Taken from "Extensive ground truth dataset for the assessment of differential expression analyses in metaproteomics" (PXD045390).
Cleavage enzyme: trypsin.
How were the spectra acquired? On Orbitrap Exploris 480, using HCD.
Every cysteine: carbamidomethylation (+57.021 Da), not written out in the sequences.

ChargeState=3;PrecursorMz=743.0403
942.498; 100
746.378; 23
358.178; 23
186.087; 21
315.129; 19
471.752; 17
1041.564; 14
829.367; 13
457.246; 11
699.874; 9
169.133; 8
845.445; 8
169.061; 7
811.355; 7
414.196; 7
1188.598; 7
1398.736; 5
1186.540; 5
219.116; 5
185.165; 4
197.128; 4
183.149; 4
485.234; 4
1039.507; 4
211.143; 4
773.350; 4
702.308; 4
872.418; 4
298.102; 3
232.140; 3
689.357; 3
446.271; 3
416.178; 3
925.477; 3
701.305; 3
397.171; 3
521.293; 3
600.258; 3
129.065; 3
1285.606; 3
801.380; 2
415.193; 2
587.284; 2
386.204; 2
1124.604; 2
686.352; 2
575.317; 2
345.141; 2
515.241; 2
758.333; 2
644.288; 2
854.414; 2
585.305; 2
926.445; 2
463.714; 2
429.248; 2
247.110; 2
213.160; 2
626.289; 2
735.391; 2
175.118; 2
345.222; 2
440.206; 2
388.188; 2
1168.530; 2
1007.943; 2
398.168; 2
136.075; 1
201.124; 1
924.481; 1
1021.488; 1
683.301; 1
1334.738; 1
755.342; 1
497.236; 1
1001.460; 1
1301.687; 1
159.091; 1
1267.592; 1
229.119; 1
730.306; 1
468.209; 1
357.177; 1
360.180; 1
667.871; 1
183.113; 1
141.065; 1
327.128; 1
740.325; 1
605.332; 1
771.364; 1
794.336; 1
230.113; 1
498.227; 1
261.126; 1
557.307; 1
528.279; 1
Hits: {"GQEVADTGAPIM[Oxidation]VPVGNETLGR": "near certain, 99%"}
PTMs: oxidation on M12
Monoisotopic mass: 2226.0950 Da
Precursor error: +1.8 ppm
Bonds covered: 20 of 21
Residues whose order the peaks leave open: G1-Q2
Annotated peaks: 129.065 -> internal GA, 169.061 -> b2-NH3, 169.133 -> internal VP-CO, 175.118 -> y1, 183.149 -> internal PI-CO, 186.087 -> b2, 197.128 -> internal VP, 201.124 -> internal EV-CO, 211.143 -> internal PI, 219.116 -> internal M[Oxidation]V-CO, 229.119 -> internal EV, 230.113 -> internal TGA, 232.140 -> y2, 247.110 -> internal M[Oxidation]V, 261.126 -> internal IM[Oxidation], 298.102 -> b3-NH3, 315.129 -> b3, 327.128 -> internal NET-H2O, 345.141 -> internal NET, 345.222 -> y3, 357.177 -> internal QEV, 358.178 -> internal PIM[Oxidation], 386.204 -> a4, 397.171 -> b4-NH3, 414.196 -> b4, 429.248 -> y4-NH3, 446.271 -> y4, 457.246 -> internal PIM[Oxidation]V, 468.209 -> b5-NH3, 471.752 -> y9++, 485.234 -> b5, 497.236 -> internal PVGNE, 557.307 -> y5-H2O, 575.317 -> y5, 600.258 -> b6, 667.871 -> y13-CH4SO++, 683.301 -> b7-H2O, 689.357 -> y6, 699.874 -> y13++, 701.305 -> b7, 735.391 -> y14++, 740.325 -> b8-H2O, 746.378 -> y7, 758.333 -> b8, 811.355 -> b9-H2O, 829.367 -> b9, 845.445 -> y8, 924.481 -> y9-H2O, 925.477 -> y9-NH3, 942.498 -> y9, 1021.488 -> b11-H2O, 1039.507 -> b11, 1041.564 -> y10, 1124.604 -> y11-CH4SO, 1168.530 -> b12-H2O, 1186.540 -> b12, 1188.598 -> y11, 1267.592 -> b13-H2O, 1285.606 -> b13, 1301.687 -> y12, 1334.738 -> y13-CH4SO, 1398.736 -> y13